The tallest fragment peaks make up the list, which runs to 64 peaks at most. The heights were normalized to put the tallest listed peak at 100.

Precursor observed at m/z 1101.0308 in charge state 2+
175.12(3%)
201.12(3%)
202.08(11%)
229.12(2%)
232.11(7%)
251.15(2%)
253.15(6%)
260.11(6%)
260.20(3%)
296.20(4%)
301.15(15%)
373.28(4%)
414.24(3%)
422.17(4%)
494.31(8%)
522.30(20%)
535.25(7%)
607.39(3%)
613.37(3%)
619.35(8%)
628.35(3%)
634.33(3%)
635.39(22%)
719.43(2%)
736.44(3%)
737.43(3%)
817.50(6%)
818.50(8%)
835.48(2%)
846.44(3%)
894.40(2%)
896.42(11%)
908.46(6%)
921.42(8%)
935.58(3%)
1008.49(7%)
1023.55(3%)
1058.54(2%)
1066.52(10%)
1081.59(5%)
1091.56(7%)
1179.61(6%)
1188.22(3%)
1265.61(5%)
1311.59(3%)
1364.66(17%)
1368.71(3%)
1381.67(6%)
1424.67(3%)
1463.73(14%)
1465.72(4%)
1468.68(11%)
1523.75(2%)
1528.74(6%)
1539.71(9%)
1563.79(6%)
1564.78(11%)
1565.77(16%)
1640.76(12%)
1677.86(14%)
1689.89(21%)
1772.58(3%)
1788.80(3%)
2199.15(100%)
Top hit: SNVLFTAC(cam)ELGIFDVLC(cam)DK [secure, 99%]
Mods: carbamidomethylation on C8 and carbamidomethylation on C17
Molecular formula: C97H153N23O31S2
Calculated monoisotopic mass: 2200.0544 Da
Precursor error: -3.4 ppm
Explained intensity: 19%
Cleavages seen: 12 of 18
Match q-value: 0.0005
Protein match: Acetylserotonin O-methyltransferase (NEMVEDRAFT_v1g123672, A7SMG7)
Protein positions: 26-44
Protein's organism: Nematostella vectensis
Neutral mass: 2200.047 Da
Order not fixed by the main ion series: S1-N2, C8-E9, G11-I12, F13-D14, C17-K19
Assignments: 422.17 y(3), 535.25 y(4), 634.33 y(5), 896.42 y(7), 1066.52 y(9), 1179.61 y(10), 1468.68 y(12), 1539.71 y(13), 1640.76 y(14), 202.08 b(2), 301.15 b(3), 414.24 b(4)

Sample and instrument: Sample from Nematostella vectensis. The peptides result from digestion with trypsin. Acquired on Q Exactive. Fragment peaks have been charge-reduced to 1+ wherever their charge could be determined.